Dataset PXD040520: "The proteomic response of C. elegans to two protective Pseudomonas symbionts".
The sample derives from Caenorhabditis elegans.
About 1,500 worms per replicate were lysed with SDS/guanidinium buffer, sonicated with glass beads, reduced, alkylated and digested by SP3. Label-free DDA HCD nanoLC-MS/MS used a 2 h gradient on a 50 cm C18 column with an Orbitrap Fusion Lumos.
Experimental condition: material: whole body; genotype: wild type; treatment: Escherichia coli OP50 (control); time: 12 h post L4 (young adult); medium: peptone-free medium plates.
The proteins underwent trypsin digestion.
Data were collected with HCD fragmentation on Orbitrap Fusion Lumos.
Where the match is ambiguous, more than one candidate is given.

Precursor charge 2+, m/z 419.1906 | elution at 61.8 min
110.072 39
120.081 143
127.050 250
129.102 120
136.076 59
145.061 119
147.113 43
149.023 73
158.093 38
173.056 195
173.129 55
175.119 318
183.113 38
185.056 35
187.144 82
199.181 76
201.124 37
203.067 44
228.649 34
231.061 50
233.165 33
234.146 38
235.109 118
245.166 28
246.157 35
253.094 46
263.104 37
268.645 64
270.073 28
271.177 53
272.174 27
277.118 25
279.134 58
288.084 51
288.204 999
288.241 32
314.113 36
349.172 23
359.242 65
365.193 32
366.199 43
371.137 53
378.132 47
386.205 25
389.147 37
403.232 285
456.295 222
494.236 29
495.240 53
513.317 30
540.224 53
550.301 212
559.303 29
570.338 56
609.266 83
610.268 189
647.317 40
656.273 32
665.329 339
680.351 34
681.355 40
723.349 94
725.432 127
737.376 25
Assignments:
175.12	y(1) +R
288.20	y(2) +I
403.23	y(3) +D
550.30	y(4) +F
665.33	y(5) +D
173.06	b(2) +GD
288.08	b(3) +D
158.09	y(1)-NH3
271.18	y(2)-NH3
386.21	y(3)-NH3
647.32	y(5)-H2O
270.07	b(3)-H2O
145.06	a(2)
203.07	internal DD-CO
231.06	internal DD
235.11	internal DF-CO
263.10	internal DF
378.13	internal DDF
120.08	immonium F
Assignment: GDDFDIR
Conf.: 99%
Modifications: none; Elemental formula: C35H52N10O14; Monoisotopic mass: 836.3664 Da; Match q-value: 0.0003; Neutral mass: 836.367 Da; Stretches of unproven order: G1-D2